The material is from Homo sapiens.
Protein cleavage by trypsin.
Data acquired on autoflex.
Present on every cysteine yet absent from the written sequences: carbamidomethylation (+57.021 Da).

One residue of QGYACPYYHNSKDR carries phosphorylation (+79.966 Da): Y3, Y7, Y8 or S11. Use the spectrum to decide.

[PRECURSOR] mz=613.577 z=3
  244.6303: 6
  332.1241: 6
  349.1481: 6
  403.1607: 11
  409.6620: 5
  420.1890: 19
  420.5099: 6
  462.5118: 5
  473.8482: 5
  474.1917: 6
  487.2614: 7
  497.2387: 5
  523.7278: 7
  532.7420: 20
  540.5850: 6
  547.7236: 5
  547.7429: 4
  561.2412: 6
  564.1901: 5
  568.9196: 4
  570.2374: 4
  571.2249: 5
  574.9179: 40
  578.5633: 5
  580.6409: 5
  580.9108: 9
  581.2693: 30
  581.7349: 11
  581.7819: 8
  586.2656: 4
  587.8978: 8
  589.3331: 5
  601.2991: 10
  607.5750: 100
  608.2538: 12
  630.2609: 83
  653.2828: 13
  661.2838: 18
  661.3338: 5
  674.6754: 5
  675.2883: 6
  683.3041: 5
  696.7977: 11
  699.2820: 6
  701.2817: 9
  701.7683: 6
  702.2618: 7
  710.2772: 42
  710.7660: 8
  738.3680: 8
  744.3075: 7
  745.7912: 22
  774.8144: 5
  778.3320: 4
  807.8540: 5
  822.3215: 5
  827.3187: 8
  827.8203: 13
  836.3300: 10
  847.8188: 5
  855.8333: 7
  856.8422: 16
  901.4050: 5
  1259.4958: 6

S11, not Y8, is consistent with y5 at 699.2820 and y6 at 836.3300. The site that agrees with y5 at 699.2820 and y6 at 836.3300 is S11 and not Y7. y9^2 at 630.2609, y10^2 at 710.2772 and y11^2 at 745.7912 can be explained by S11 but not by Y3. The site is S11: QGYACPYYHNS(ph)KDR.

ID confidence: 0.99
Ion assignments:
332.1241	b3-NH3
349.1481	b3
403.1607	b4-NH3
409.6620	y6-H2O^2
420.1890	b4
487.2614	y4-H3PO4
532.7420	y8-H3PO4^2
561.2412	internal PYYH
580.9108	parent-H3PO4^3
581.2693	y9-H3PO4^2
581.7349	y8^2
601.2991	y5-H3PO4
607.5750	parent-H2O^3
630.2609	y9^2
661.2838	y10-H3PO4^2
675.2883	internal PYYHN
696.7977	y11-H3PO4^2
699.2820	y5
701.2817	y10-H2O^2
701.7683	y10-NH3^2
710.2772	y10^2
738.3680	y6-H3PO4
745.7912	y11^2
778.3320	y12-H3PO4^2
822.3215	b7-H2O
827.3187	y12^2
827.8203	y12^2 isotope
836.3300	y6
855.8333	y13^2
901.4050	y7-H3PO4
1259.4958	y9